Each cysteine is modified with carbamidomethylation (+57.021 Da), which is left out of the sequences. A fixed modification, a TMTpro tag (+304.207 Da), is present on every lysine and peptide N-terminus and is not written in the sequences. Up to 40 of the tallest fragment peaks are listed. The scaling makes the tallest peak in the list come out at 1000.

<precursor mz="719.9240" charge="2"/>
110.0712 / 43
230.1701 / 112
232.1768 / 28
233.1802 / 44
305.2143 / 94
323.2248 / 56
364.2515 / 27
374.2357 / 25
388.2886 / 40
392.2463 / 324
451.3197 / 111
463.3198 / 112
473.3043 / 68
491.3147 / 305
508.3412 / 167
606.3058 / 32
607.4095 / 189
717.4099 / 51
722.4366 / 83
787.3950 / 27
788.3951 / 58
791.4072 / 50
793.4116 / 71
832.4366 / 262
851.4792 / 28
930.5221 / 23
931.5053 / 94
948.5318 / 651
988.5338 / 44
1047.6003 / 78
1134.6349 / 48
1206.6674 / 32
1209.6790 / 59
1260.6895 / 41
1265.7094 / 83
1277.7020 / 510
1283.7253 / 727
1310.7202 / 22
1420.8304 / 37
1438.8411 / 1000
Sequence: SVPEDVGK
Chance of being right: 99%
Alternatives: none in contention
Formula: C51[13C]14H109N11[15N]4O20; Mass error: +0.7 ppm; Termini: one end was not made by the enzyme
Fragment assignments: {"305.2143": "intact tag", "364.2515": "a1", "392.2463": "b1", "451.3197": "y1", "463.3198": "a2", "473.3043": "b2-H2O", "491.3147": "b2", "508.3412": "y2", "607.4095": "y3", "717.4099": "b4", "722.4366": "y4", "832.4366": "b5", "851.4792": "y5", "930.5221": "y6-H2O", "931.5053": "b6", "948.5318": "y6", "988.5338": "b7", "1047.6003": "y7", "1438.8411": "parent"}

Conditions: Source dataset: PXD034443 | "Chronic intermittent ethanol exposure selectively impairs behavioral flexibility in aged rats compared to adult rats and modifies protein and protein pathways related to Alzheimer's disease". Derived from Rattus norvegicus. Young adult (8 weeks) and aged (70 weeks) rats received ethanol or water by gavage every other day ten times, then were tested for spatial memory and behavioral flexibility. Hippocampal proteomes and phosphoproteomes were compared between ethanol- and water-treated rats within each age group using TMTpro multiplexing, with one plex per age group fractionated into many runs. Recorded for this sample: material: hippocampus; time: young adult (8 weeks old at start); tmt mix: ethanol gavage and water gavage rats; fraction: 20. The protein sample was treated with trypsin for digestion. Spectra from Q Exactive HF.